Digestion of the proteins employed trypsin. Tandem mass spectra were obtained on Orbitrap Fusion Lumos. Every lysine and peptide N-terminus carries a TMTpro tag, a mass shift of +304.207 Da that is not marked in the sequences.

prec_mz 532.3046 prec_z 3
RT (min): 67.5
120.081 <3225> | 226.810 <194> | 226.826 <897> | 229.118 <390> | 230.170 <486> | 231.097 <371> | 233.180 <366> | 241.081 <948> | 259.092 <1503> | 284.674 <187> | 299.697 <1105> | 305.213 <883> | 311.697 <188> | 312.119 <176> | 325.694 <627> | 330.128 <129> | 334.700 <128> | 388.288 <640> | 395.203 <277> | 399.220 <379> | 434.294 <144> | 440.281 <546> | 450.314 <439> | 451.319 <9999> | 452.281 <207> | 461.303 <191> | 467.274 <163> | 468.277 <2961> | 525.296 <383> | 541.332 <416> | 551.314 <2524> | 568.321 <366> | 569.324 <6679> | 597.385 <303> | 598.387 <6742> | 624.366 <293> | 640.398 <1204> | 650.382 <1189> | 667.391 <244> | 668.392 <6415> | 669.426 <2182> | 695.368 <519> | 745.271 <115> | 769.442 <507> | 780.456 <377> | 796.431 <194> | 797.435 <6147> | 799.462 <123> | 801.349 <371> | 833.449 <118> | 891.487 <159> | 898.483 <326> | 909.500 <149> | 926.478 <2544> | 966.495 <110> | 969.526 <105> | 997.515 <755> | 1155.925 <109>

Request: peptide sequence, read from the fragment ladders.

From precursor m/z 532.3046 and charge 3+, the neutral mass comes to 1593.892 Da.

y ladder from the C-terminus, baseline water + proton = 19.018:
y1 451.319: +432.301 = K(+304.21)
y2 598.387: +147.068 = F
y3 669.426: +71.039 = A
Gap between the last y ion and the whole peptide (MH+): 925.47 = a gap of unknown composition

b ions: N-terminus first, starting mass one proton (1.007):
b1 468.277: +467.270 = Y with the terminal +304.21
b2 569.324: +101.047 = T
b3 668.392: +99.068 = V
b4 797.435: +129.043 = E
b5 926.478: +129.043 = E
b6 997.515: +71.037 = A
Beyond the last b ion, up to the whole peptide (MH+, less water): 579.37 = a gap, perhaps F + K(+304.21)

We match the spectrum to YTVEEAFK, calculated mass 1593.890 Da.

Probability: 99%
Annotation:
immonium F: 120.081
int(VE): 229.118
int(EE-CO): 231.097
int(EE-H2O): 241.081
int(EE): 259.092
y2^2: 299.697
cleaved tag: 305.213
int(EEA-H2O): 312.119
int(EEA): 330.128
y1-NH3: 434.294
a1: 440.281
y1: 451.319
b1: 468.277
a2: 541.332
b2-H2O: 551.314
b2: 569.324
y2: 598.387
a3: 640.398
b3-H2O: 650.382
b3: 668.392
y3: 669.426
a4: 769.442
y4-H2O: 780.456
b4: 797.435
a5: 898.483
y5-H2O: 909.500
b5: 926.478
b6: 997.515